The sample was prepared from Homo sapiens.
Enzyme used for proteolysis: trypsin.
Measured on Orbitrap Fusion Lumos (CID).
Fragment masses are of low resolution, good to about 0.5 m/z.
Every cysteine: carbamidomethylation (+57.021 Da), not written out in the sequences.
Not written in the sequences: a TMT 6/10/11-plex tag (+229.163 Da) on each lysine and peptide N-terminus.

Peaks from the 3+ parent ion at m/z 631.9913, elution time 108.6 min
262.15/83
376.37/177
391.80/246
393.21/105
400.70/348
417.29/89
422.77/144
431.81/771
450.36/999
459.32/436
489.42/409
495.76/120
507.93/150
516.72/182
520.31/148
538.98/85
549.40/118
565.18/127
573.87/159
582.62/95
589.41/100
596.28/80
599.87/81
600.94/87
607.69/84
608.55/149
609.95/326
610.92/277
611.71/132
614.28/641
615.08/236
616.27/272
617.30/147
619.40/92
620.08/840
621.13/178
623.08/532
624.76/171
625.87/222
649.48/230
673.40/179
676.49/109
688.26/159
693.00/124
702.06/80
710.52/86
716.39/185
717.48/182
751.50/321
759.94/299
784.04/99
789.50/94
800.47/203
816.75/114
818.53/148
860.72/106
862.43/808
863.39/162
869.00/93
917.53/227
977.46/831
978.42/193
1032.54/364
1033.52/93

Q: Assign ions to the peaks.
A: {"262.15": "y2", "393.21": "y3", "549.40": "y5", "862.43": "y8", "431.81": "y8++", "977.46": "y9", "489.42": "y9++", "538.98": "y10++", "589.41": "y11++", "616.27": "b3", "818.53": "b5", "917.53": "b6", "459.32": "b6++", "1032.54": "b7", "516.72": "b7++", "623.08": "b9++", "673.40": "b10++", "702.06": "b11++", "751.50": "b12++", "860.72": "b14++", "800.47": "b5-H2O", "507.93": "b7-H2O++", "693.00": "b11-H2O++", "617.30": "b3 13C", "863.39": "y8 13C", "978.42": "y9 13C", "1033.52": "b7 13C"}

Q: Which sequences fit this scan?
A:
#1 CILTTVDPDTGVMSR | secure, 99%

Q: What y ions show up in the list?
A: y2, y3, y5, y8, y9, y10 and y11.

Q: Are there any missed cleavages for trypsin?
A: There are none.